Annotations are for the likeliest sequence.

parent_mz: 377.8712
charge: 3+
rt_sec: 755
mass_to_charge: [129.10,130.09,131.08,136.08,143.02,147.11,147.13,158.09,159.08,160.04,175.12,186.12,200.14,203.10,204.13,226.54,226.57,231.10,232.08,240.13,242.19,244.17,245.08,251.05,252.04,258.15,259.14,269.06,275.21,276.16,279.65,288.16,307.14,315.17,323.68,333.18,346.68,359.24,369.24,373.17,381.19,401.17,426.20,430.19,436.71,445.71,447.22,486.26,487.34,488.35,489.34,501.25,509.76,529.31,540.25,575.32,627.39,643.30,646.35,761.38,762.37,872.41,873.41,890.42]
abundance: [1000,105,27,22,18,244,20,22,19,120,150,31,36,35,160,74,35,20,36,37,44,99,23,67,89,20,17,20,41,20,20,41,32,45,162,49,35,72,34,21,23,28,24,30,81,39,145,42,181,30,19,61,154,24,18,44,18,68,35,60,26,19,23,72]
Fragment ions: y1-18 (129.10); y1-17 (130.09); y1 (147.11); y2-18 (186.12); y2 (204.13); b2 (242.19); y5-17(2+) (279.65); y5(2+) (288.16); y3-18 (315.17); y6(2+) (323.68); y3 (333.18); int(KED) (373.17); y7(2+) (381.19); y4-17 (430.19); y8-18(2+) (436.71); y8(2+) (445.71); y4 (447.22); b4 (486.26); y9-17(2+) (501.25); y9(2+) (509.76); y5 (575.32); y6 (646.35); y7 (761.38); y8-18 (872.41); y8 (890.42)
Best hit: LKEDAKNEGK (prob. 99%)
Mods: none; Theoretical neutral mass: 1130.5932 Da; Mass error: -1.2 ppm; Matched intensity: 62%; Bonds covered: 9 of 9; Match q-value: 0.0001; From protein: Putative regulatory protein Ferpe_1962 (Ferpe_1962, H9UER7); Location: 32-41; Organism: Fervidobacterium pennivorans; Observed mass: 1130.592 Da

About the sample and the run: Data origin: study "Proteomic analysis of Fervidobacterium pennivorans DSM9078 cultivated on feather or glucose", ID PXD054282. The origin of the sample is Fervidobacterium pennivorans DSM 9078. The sample: strain: DSM 9078; genome: CP003260. Peptides were produced with trypsin as the protease. MS instrument: Orbitrap Exploris 480.